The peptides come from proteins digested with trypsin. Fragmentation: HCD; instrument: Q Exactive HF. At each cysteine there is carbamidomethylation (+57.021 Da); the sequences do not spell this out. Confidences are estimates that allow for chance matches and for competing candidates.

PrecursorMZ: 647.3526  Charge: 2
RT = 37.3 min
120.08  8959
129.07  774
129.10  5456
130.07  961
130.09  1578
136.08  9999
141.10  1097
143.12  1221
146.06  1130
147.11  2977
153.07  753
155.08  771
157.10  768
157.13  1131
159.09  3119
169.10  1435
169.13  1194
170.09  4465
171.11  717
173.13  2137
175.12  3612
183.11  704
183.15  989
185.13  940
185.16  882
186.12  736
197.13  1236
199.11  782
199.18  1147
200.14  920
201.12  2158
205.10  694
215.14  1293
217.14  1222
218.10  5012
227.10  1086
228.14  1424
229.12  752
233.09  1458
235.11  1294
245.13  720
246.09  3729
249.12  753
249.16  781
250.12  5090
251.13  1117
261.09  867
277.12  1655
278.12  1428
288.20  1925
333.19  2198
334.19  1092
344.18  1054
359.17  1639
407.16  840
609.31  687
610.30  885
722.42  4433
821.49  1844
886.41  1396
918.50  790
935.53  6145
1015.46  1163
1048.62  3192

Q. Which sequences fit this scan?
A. NMINVGYLITR
Confidence: 98%
Competing matches: n/a

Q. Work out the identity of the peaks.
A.
mz,ion
136.08,immonium Y
935.53,y8+
218.10,a2+
722.42,y6+
246.09,b2+
175.12,y1+
1048.62,y9+
821.49,y7+
359.17,b3+
918.50,y8-NH3+